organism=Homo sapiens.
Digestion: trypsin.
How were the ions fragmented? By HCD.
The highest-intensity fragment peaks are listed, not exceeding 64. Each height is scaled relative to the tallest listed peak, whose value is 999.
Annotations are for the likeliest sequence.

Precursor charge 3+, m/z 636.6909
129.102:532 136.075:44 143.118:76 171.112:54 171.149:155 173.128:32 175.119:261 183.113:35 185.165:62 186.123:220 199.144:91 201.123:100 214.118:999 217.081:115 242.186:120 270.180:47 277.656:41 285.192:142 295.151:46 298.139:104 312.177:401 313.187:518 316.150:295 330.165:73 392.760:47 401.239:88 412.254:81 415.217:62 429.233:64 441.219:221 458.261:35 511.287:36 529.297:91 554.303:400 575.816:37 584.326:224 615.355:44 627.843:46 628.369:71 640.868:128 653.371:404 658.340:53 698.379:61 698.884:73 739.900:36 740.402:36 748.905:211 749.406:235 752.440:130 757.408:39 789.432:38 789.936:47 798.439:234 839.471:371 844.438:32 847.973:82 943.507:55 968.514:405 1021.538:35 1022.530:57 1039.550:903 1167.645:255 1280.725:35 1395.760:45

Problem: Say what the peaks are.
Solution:
- internal VV-CO, 171.15
- internal VT-CO, 173.13
- y1, 175.12
- internal VT-H2O, 183.11
- a2, 186.12
- internal VV, 199.14
- internal VT, 201.12
- b2, 214.12
- internal TD, 217.08
- internal LK, 242.19
- y4^2, 277.66
- a3, 285.19
- y2-NH3, 295.15
- internal VTD-H2O, 298.14
- y2, 312.18
- b3, 313.19
- internal VTD, 316.15
- internal TDL, 330.17
- b4, 412.25
- internal VVTD, 415.22
- internal VTDL, 429.23
- y3, 441.22
- internal TDLK, 458.26
- y4, 554.30
- y10-NH3^2, 575.82
- y10^2, 584.33
- y11^2, 640.87
- y5, 653.37
- y12^2, 698.38
- y12^2 isotope, 698.88
- y13-H2O^2, 739.90
- y13-H2O^2 isotope, 740.40
- y13^2, 748.91
- y13^2 isotope, 749.41
- y6, 752.44
- y14-H2O^2, 789.43
- b15-H2O^2, 789.94
- y14^2, 798.44
- y7, 839.47
- y15^2, 847.97
- y8, 968.51
- y9-H2O, 1021.54
- y9-NH3, 1022.53
- y9, 1039.55
- y10, 1167.65
- y11, 1280.73
- y12, 1395.76

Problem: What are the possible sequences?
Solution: [Carbamyl]-GLVVTDLKAESVVLEHR (firm)

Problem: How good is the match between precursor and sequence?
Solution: The calculated m/z comes out at 636.6898, for an error of +1.7 ppm.

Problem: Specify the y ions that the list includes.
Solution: y1, y2, y3, y4, y5, y6, y7, y8, y9, y10, y11, y12, y13, y14 and y15.

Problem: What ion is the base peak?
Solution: The signal at m/z 214.118 corresponds to b2, namely the first 2 residues (GL), charge 1+.